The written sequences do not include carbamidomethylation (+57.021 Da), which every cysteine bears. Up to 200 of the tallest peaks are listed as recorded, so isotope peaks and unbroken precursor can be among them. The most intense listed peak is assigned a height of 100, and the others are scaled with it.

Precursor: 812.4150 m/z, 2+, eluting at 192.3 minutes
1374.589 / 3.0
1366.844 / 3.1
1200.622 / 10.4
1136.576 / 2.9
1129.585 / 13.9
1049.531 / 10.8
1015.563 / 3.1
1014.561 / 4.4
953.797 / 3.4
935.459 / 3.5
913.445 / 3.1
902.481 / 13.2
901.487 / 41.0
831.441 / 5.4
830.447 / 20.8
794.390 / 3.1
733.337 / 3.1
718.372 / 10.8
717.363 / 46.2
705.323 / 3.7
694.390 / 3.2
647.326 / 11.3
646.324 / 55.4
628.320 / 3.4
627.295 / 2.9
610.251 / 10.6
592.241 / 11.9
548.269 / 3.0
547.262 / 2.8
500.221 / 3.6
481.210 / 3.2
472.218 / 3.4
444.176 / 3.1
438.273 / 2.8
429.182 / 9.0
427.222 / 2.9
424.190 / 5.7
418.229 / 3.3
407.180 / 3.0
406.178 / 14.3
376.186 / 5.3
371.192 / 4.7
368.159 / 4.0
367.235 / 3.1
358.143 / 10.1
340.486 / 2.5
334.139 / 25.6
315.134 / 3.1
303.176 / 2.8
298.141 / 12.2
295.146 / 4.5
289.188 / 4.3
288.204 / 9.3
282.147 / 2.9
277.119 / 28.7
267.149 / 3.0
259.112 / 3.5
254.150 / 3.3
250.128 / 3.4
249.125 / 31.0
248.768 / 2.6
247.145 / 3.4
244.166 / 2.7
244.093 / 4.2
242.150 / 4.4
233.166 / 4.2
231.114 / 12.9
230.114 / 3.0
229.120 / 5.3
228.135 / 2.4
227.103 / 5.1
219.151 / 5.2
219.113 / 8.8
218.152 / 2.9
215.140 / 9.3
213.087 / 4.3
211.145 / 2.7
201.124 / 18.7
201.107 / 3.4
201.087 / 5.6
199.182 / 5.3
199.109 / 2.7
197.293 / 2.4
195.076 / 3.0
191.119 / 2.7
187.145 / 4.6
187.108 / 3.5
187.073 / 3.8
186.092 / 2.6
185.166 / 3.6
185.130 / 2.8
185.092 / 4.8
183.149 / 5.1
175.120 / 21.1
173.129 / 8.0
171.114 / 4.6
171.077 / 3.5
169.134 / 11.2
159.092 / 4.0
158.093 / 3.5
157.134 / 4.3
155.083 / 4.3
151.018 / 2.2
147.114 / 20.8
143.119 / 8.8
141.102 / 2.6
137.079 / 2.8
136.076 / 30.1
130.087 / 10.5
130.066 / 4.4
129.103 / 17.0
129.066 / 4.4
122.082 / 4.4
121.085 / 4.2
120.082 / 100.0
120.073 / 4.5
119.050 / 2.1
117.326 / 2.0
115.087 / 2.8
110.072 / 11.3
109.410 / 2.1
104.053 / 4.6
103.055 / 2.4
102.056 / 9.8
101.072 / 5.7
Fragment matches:
ion	m/z
y1 +K	147.11
y2 +A	218.15
y3 +A	289.19
y4 +E	418.23
y6 +PM	646.32
y7 +A	717.36
y8 +L	830.45
y9 +A	901.49
y10 +I	1014.56
y11 +D	1129.59
y12 +A	1200.62
b2 +EF	277.12
b3 +F	424.19
b5 +AD	610.25
y1-H2O	129.10
y1-NH3	130.09
y2-NH3	201.12
y6-H2O	628.32
b2-H2O	259.11
b3-H2O	406.18
b5-H2O	592.24
b6-H2O	705.32
a1	102.06
a2	249.13
internal-IA-CO	157.13
internal-IA	185.13
internal-AD	187.07
internal-FA-CO	191.12
internal-EA	201.09
internal-FA	219.11
internal-DI	229.12
internal-FF-CO	267.15
internal-FF	295.15
internal-FAD	334.14
internal-PME	358.14
internal-ADIA	371.19
internal-APME	429.18
internal-FFAD	481.21
internal-PMEAA	500.22
imm(M)	104.05
imm(F)	120.08
imm(F) isotope	121.09
a2 isotope	250.13
b3-H2O isotope	407.18
y6 isotope	647.33
y7 isotope	718.37
y10 isotope	1015.56
Putative IDs:
- EFFADIALAPMEAAK: 0.99
Mods: none
Chemical formula: C75H114N16O22S
Protein match: Solute carrier family 25 member 3 (SLC25A3, Q00325)
Residues: 173-187
Protein's organism: Homo sapiens
Neutral mass: 1622.815 Da
Order not shown by the fragments: E1-F2, P10-M11

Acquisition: Taxonomy: Homo sapiens. Sample conditions: method: Q Exactive, LC-MS/MS. Fragmented using HCD.